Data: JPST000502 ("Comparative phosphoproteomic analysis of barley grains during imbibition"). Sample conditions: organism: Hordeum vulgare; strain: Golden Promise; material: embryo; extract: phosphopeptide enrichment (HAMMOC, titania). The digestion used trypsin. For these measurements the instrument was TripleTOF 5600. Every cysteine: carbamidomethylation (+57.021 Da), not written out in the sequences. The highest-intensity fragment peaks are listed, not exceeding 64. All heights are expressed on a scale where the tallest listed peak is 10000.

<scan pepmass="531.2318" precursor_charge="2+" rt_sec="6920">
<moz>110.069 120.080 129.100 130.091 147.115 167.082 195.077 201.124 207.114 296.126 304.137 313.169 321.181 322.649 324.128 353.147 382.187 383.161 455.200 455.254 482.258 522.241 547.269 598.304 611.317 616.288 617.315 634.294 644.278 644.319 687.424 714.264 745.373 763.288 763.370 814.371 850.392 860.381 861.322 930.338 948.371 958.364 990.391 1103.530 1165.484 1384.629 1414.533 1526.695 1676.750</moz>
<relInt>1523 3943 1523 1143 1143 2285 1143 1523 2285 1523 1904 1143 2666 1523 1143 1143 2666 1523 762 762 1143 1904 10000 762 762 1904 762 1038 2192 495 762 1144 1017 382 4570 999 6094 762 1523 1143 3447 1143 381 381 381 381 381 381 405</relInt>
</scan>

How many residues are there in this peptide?
It has 9 residues.

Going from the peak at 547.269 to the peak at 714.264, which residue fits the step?
The separation is 166.995, consistent with serine (S) with phosphorylation at residue mass 166.998.

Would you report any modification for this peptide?
Yes: phosphorylation on S4.

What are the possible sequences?
LSFS[Phospho]PESSK (prob. 99%)

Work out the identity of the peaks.
547.269 y_5, 850.392 y_8-H3PO4, 763.370 y_7-H3PO4, 120.080 imm(F), 948.371 y_8, 321.181 y_3, 382.187 y_7-H3PO4 2+, 616.288 y_6-H3PO4, 201.124 b_2, 861.322 y_7, 714.264 y_6, 147.115 y_1

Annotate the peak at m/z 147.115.
m/z 147.115 is y_1: the last residue (K), charge 1+.

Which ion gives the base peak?
m/z 547.269, ion y_5, the last 5 residues (PESSK), charge 1+.